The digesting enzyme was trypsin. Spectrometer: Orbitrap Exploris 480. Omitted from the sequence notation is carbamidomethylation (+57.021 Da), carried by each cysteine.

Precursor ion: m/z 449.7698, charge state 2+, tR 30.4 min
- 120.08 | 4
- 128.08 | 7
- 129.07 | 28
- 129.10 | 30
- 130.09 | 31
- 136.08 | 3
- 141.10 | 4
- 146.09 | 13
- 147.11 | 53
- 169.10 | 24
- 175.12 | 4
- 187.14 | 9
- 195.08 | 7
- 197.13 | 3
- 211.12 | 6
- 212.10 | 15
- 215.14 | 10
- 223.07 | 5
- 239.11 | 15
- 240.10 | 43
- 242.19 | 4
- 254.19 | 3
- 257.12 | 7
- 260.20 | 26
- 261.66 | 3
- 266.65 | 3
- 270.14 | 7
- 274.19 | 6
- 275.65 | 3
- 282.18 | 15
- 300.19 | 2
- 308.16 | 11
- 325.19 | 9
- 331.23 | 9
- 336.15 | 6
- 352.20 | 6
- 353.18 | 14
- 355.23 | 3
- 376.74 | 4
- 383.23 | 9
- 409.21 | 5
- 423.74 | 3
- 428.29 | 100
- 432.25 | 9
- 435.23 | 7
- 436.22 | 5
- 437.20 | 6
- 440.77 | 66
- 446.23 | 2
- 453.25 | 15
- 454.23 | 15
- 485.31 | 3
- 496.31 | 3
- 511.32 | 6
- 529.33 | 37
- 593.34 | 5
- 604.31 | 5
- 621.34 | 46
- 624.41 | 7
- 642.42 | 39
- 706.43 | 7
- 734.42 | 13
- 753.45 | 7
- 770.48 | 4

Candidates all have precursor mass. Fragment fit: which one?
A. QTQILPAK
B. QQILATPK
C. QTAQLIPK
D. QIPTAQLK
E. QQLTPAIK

Answer E: QQLTPAIK. Matched b and y ions: 3 for A, 5 for B, 2 for C, 3 for D and 8 for E.

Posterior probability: 0.99
Interpreted peaks: y4 = 428.29, precursor-H2O++ = 440.77, y1 = 147.11, b6-H2O = 621.34, b2-NH3 = 240.10, y6 = 642.42, y5 = 529.33, y1-NH3 = 130.09, y1-H2O = 129.10, y2 = 260.20, int PA = 169.10, b4-NH3 = 454.23, int PAI = 282.18, b4-H2O = 453.25, b2-H2O = 239.11, b3-NH3 = 353.18, b7-H2O = 734.42, int LT = 215.14, int LT-CO = 187.14, y3 = 331.23, int LTPA = 383.23, b2 = 257.12, y7-NH3 = 753.45, int TPA = 270.14, y6-H2O = 624.41, b3-H2O = 352.20, y5-H2O = 511.32, y7 = 770.48, y2-H2O = 242.19, int PA-CO = 141.10, y7-H2O++ = 376.74, int LT-H2O = 197.13